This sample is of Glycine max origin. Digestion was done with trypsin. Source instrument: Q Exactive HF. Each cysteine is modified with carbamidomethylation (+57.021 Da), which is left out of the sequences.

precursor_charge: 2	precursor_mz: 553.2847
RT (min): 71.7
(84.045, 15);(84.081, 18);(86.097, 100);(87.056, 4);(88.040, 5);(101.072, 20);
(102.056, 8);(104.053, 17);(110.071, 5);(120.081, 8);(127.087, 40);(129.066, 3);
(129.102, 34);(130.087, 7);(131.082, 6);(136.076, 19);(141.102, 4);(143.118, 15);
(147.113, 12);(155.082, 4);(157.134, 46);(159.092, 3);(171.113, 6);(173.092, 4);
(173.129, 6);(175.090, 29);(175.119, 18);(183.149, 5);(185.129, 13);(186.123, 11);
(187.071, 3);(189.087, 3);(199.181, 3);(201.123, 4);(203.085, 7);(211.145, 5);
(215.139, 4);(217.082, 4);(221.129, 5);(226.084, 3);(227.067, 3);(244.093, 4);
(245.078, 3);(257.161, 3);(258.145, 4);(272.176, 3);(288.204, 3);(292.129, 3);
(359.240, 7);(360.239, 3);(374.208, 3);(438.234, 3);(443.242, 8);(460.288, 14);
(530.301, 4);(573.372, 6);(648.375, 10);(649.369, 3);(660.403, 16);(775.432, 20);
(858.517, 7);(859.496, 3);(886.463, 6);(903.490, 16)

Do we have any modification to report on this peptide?
No modification to report.

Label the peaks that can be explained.
mz,ion
84.05,imm Q-NH3
86.10,imm L/I
88.04,imm D
101.07,imm Q
104.05,imm M
175.09,a(2)
175.12,y(1)
203.09,b(2)
288.20,y(2)
359.24,y(3)
443.24,y(8)-H2O++
460.29,y(4)
573.37,y(5)
660.40,y(6)
775.43,y(7)
886.46,y(8)-NH3
903.49,y(8)

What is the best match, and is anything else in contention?
AMQDSLTAIR (confident)

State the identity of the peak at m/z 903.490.
mz=903.490; ion=y(8); description=the last 8 residues (QDSLTAIR), charge 1+

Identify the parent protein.
Uncharacterized protein (LOC100806389, I1KZI4), residues 288 to 297; it is shared, with other genes numbering 1.

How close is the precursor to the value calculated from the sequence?
The m/z should be 553.2871 in theory, so the error is -4.4 ppm.